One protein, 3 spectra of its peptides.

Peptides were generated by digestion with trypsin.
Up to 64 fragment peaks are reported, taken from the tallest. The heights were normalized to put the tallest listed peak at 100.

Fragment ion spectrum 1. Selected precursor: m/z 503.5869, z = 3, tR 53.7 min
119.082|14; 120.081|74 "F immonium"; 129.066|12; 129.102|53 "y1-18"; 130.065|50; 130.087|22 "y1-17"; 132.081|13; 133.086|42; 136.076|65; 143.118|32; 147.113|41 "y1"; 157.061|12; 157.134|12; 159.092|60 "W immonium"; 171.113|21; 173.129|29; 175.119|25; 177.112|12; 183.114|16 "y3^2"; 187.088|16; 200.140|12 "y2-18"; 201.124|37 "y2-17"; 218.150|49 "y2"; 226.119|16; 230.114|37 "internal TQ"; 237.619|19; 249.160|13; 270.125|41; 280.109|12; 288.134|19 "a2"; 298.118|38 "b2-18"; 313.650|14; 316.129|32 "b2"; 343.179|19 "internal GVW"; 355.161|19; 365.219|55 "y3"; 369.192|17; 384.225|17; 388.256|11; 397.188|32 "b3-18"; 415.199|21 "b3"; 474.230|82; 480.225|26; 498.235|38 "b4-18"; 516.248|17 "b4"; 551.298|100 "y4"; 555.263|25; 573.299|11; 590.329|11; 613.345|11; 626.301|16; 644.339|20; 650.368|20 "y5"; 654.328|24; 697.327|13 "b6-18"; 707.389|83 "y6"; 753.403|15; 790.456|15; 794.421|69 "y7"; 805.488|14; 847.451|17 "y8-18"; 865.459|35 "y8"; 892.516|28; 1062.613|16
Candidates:
- EWVTQASGVWFAK - fairly confident, 90%

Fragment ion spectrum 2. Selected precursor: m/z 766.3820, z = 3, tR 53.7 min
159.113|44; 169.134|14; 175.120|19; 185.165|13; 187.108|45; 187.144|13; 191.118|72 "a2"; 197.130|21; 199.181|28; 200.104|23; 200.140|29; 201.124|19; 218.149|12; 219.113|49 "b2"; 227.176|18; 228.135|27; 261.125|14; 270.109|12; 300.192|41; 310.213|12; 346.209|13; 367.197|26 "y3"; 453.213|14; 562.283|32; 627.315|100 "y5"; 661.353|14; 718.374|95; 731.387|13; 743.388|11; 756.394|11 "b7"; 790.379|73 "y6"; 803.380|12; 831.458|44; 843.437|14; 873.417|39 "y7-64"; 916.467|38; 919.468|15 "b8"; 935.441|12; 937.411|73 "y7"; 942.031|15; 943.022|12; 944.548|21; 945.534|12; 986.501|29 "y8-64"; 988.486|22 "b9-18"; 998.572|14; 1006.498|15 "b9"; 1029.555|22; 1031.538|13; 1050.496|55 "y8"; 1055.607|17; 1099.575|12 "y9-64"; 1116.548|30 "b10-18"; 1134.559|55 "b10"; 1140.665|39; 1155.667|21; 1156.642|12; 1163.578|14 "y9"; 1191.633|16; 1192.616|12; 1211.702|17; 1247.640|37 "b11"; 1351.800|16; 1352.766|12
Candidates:
- AFISIHSYSQLLM[Oxidation]YPYGYK - confident, 99%

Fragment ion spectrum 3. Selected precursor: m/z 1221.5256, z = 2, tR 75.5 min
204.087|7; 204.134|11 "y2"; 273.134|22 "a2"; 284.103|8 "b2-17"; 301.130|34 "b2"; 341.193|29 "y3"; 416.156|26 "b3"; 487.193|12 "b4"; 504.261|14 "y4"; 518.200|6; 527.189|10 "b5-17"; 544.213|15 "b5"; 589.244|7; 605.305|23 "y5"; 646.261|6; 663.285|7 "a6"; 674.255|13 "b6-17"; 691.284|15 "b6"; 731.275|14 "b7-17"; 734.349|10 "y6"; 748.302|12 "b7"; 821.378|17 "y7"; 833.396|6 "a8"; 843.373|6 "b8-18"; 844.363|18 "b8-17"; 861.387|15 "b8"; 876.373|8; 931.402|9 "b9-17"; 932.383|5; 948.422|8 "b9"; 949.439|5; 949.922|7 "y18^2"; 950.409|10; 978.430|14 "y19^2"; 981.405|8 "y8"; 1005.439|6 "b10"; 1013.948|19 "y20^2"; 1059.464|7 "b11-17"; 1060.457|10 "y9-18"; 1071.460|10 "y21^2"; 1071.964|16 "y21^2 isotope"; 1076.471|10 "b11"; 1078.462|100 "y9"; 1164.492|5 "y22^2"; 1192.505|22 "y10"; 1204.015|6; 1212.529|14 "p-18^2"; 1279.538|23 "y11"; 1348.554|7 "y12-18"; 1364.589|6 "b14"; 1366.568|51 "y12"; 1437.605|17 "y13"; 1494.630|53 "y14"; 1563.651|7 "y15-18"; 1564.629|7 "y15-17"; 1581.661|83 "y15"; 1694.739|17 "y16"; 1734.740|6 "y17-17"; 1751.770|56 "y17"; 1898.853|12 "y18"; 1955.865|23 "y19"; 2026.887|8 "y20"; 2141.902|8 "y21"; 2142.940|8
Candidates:
- NWDAGFGLSGASSNPC[Carbamidomethyl]SETYHGK - confident, 99%

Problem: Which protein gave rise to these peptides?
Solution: Carboxypeptidase A1 (CPA1, P15085, Homo sapiens).

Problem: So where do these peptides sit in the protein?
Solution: EWVTQASGVWFAK (182-194), NWDAGFGLSGASSNPCSETYHGK (256-278), AFISIHSYSQLLMYPYGYK (301-319).

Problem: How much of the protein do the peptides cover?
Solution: Coverage by residue: 55 of 419 (13%).